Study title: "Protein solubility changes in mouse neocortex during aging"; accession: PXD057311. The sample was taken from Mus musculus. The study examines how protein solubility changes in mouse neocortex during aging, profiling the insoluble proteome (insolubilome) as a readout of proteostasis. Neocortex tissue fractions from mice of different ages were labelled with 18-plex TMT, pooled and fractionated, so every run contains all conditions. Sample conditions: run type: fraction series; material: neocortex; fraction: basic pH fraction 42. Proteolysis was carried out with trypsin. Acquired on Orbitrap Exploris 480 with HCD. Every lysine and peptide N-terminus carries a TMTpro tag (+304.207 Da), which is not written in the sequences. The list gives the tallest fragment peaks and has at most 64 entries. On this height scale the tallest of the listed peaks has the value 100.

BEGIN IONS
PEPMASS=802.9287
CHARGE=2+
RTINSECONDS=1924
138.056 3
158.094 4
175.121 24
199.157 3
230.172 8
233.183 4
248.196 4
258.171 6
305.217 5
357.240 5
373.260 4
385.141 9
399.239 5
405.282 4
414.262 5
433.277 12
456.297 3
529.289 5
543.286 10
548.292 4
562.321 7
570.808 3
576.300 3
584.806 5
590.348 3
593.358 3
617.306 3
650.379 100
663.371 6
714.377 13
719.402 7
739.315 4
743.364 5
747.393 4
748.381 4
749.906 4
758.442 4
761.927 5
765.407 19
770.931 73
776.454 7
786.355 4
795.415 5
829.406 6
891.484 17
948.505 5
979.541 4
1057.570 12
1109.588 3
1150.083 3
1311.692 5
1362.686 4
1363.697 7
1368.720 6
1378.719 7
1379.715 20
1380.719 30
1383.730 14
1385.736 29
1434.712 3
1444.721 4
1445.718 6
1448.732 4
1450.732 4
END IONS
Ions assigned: 175.121: y1, 373.260: y3, 714.377: y6, 829.406: y7, 433.277: b1, 562.321: b2, 663.371: b3, 776.454: b4, 891.484: b5, 948.505: b6, 543.286: b7++, 158.094: y1-NH3, 456.297: y4-CH4SO, 593.358: y5-CH4SO, 650.379: y6-CH4SO, 765.407: y7-CH4SO, 979.541: y9-CH4SO, 758.442: b4-H2O, 405.282: a1, 770.931: precursor-CH4SO++, 305.217: whole tag
Matches:
1. QETLDGHM[Oxidation]VVR | 0.99
Modifications: oxidation on M8
Chemical formula: C61[13C]7H114N18[15N]2O22S
Monoisotopic mass: 1603.8313 Da
Intensity explained: 54%
Taxon: Mus musculus
Residues the ladder does not order: none